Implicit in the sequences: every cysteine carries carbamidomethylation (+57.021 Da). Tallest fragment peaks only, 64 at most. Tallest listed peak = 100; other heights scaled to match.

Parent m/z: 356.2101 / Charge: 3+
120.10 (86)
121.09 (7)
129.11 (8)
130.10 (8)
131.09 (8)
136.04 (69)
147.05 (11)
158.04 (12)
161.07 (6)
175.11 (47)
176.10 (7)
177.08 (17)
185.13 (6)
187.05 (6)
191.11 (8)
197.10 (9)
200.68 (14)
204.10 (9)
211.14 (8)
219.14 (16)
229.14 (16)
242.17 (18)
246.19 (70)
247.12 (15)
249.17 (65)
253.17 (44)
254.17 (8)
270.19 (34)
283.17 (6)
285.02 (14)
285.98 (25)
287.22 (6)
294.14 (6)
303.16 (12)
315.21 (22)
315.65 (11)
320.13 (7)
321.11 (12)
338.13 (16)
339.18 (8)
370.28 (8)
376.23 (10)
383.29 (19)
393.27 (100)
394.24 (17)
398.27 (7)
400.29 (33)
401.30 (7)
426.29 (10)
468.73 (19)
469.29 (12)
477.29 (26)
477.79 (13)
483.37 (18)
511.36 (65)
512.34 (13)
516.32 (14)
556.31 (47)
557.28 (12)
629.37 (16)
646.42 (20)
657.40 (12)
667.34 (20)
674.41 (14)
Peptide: IRLQYFAR
Conf.: near certain, 99%
Molecular formula: C50H79N15O11
From protein: Apoptosis inhibitor 5 (API5, Q9BZZ5)
Location: 375-382
Species: Homo sapiens
Neutral mass: 1065.608 Da
Residues whose order the peaks leave open: none
Interpreted peaks:
  120.10 immonium F
  136.04 immonium Y
  175.11 y(1)
  197.10 y(3)++
  229.14 y(2)-NH3
  242.17 a(2)
  246.19 y(2)
  253.17 b(2)-NH3
  270.19 b(2)
  376.23 y(3)-NH3
  383.29 b(3)
  393.27 y(3)
  394.24 y(3) M+1
  477.29 y(7)++
  511.36 b(4)
  512.34 b(4) M+1
  556.31 y(4)
  557.28 y(4) M+1
  674.41 b(5)

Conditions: The sample was prepared from Homo sapiens. Cleaved with trypsin. Spectra were recorded on Orbitrap Fusion Lumos using HCD fragmentation. Fragment m/z values are accurate only to about 0.5.